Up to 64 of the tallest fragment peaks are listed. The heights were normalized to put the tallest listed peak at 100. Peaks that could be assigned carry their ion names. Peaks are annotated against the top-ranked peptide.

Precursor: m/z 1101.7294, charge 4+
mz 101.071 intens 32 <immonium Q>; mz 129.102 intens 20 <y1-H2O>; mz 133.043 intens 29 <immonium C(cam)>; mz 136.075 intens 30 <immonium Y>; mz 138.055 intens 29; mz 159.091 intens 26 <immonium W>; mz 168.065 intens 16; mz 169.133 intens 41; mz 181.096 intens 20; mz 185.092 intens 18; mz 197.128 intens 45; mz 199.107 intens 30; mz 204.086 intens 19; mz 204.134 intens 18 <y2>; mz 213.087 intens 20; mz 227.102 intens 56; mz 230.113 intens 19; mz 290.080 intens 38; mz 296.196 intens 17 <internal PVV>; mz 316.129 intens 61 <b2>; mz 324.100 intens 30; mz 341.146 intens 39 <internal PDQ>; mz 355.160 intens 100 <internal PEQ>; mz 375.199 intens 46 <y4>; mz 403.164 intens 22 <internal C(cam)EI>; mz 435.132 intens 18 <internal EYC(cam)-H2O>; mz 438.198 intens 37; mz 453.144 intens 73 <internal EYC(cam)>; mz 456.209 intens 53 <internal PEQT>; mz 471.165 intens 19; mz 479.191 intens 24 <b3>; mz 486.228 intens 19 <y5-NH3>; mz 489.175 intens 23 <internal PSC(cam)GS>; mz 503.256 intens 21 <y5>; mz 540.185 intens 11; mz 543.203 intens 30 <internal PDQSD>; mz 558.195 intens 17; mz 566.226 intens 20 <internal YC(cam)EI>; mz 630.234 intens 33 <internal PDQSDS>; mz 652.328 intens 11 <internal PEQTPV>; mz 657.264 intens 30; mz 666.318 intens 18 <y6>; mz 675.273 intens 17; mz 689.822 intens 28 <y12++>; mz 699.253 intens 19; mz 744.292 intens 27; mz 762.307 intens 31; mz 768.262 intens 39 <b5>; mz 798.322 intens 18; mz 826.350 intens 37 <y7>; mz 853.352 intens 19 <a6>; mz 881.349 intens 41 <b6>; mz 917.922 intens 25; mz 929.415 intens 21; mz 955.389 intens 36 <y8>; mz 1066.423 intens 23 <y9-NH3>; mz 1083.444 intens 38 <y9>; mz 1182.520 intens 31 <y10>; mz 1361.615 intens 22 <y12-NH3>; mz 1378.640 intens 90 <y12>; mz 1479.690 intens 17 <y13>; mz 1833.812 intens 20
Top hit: WEYC(cam)EIPSC(cam)GSSVSPDQSDSSVLPEQTPVVQEC(cam)YQGNGK
Assignment confidence: 90%
Modified residues: carbamidomethylation on C4, carbamidomethylation on C9 and carbamidomethylation on C33
Formula: C185H279N49O70S3
Theoretical neutral mass: 4402.8940 Da
Matched intensity: 64%
Backbone bonds with an ion: 14 of 38
Source protein: Plasminogen (Plg, Q01177)
Location: 344-382
Measured neutral mass: 4402.888 Da
Order not shown by the fragments: W1-E2, C4-E5, P7-Q26, P28-V29, G36-N37, G38-K39

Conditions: Organism: Rattus norvegicus. Experimental condition: method: nanoLC-MS/MS, data-dependent acquisition, label-free. The proteins were cleaved with trypsin.